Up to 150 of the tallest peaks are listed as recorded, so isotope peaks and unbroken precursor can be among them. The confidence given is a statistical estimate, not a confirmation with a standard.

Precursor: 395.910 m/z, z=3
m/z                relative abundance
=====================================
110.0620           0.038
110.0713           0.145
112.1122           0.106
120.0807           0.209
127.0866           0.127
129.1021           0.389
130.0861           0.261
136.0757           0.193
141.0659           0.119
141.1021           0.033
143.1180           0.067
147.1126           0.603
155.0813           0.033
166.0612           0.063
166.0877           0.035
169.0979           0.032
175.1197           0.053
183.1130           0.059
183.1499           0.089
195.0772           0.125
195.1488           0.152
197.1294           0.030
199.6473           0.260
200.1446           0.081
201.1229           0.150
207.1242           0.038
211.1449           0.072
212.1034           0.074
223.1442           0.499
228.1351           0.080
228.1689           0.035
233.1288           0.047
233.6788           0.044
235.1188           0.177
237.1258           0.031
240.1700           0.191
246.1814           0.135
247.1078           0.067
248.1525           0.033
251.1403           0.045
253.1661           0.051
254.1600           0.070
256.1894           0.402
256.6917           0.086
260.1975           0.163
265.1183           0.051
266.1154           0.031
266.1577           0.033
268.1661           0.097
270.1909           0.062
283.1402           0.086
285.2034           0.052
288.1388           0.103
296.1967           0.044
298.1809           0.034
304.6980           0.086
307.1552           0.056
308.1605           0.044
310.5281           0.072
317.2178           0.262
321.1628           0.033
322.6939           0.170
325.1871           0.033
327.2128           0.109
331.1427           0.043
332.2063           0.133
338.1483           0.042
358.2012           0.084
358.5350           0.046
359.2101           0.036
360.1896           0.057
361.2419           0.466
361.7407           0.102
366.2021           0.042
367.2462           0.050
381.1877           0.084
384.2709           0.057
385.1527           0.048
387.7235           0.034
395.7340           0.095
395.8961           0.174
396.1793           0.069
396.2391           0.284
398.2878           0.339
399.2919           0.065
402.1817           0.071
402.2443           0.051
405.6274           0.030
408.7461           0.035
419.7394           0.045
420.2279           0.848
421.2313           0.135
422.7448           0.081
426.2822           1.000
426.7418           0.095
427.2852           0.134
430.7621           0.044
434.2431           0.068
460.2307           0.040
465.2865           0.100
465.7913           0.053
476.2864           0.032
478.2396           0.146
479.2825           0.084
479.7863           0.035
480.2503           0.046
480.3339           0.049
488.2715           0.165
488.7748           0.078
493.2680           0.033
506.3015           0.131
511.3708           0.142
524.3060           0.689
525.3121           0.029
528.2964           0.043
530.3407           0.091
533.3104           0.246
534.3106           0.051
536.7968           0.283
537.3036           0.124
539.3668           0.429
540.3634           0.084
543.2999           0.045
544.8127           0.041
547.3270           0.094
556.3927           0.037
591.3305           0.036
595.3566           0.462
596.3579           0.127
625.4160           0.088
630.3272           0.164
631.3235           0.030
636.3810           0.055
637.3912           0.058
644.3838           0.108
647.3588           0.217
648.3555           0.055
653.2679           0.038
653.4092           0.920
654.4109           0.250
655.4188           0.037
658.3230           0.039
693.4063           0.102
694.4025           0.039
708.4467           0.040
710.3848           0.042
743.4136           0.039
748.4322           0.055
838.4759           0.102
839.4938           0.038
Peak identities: 426.2822 b4; 653.4092 b6; 420.2279 y4; 147.1126 y1; 539.3668 b5; 129.1021 y1-H2O; 398.2878 a4; 317.2178 y3; 130.0861 y1-NH3; 654.4109 b6 M+1; 533.3104 y5; 647.3588 y6; 630.3272 y6-NH3; 511.3708 a5; 421.2313 y4 M+1; 246.1814 y2; 427.2852 b4 M+1; 127.0866 b2-NH3(2+); 327.2128 b3; 288.1388 int ICA; 426.7418 b8-NH3(2+); 625.4160 a6; 402.1817 int NICA; 399.2919 a4 M+1; 270.1909 b2; 636.3810 b6-NH3; 253.1661 b2-NH3; 534.3106 y5 M+1; 331.1427 int NIC; 743.4136 y7-NH3; 655.4188 b6 M+2; 228.1689 y2-H2O
Best match: LRGVLNICAVK, high, 99%
Modifications: none
Molecular formula: C52H96N16O13S
Explained intensity: 40%
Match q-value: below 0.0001
From protein: Chaperonin GroEL (groEL, B2UKV8)
Observed mass: 1184.708 Da
Residues whose order the peaks leave open: L1-R2

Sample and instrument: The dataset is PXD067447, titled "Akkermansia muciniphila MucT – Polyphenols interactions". Organism: Akkermansia muciniphila ATCC BAA-835. The sample: strain: MucT (ATCC BAA-835); material: cells; medium: basal medium; treatment: vehicle control; time: 21 h. Protein cleavage by trypsin. Measured on Orbitrap Exploris 480 (HCD).